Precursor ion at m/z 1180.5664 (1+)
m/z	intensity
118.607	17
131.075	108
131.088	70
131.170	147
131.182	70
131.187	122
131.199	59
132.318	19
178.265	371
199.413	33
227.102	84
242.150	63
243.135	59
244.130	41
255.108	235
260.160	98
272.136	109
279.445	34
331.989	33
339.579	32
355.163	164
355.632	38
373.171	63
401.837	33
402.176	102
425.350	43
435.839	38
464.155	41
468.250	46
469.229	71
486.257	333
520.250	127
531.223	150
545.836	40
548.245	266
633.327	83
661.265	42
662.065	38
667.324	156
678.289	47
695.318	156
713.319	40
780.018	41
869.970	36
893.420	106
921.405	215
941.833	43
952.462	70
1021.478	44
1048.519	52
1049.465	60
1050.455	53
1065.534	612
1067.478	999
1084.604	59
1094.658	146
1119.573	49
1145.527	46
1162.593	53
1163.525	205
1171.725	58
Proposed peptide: DRFEFPEQL
Confidence in the match: 99%
Close rivals: none
PTMs: none
Theoretical neutral mass: 1179.5560 Da
Mass error: +2.6 ppm
Backbone bonds with an ion: 6 of 8
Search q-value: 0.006
Protein match: Ubiquitin carboxyl-terminal hydrolase 7 (USP7, Q93009)
Protein positions: 423-431
Interpreted peaks: y2-H2O at 242.150 | y2 at 260.160 | b2 at 272.136 | int PEQ at 355.163 | y4-H2O at 468.250 | y4-NH3 at 469.229 | y4 at 486.257 | a4 at 520.250 | b4-NH3 at 531.223 | b4 at 548.245 | y5 at 633.327 | a5 at 667.324 | b5-NH3 at 678.289 | b5 at 695.318 | a7 at 893.420 | b7 at 921.405 | a8 at 1021.478 | y8-NH3 at 1048.519 | b8 at 1049.465 | y8 at 1065.534 | precursor-NH3 at 1163.525

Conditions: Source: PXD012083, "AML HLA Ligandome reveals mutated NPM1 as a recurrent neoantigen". The sample under study is from Homo sapiens. The experiment did not involve protease digestion of the sample. Peptide fragmentation: HCD.